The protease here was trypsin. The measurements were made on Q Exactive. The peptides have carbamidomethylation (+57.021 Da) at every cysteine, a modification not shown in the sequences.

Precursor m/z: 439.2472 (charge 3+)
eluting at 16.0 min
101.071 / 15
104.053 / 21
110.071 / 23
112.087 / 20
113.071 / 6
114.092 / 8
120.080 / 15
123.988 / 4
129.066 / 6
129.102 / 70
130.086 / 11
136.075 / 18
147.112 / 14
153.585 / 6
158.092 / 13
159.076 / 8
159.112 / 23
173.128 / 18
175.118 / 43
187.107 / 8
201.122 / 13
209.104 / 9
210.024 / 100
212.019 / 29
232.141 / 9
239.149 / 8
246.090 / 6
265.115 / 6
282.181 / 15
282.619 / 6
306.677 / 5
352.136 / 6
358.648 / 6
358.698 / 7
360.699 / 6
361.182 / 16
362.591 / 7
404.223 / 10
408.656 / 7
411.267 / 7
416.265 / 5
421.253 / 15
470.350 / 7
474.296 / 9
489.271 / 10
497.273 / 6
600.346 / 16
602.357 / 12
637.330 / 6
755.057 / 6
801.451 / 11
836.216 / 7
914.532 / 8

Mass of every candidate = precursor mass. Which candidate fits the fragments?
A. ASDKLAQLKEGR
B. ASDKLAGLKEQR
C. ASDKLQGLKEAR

ASDKLAQLKEGR, candidate A.

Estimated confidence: high, 99%
Explained peaks: 175.118: y1, 232.141: y2, 361.182: y3, 489.271: y4, 602.357: y5, 801.451: y7, 914.532: y8, 159.076: b2, 158.092: y1-17, 497.273: b5-18, 101.071: Imm-Q, 112.087: Imm-R-17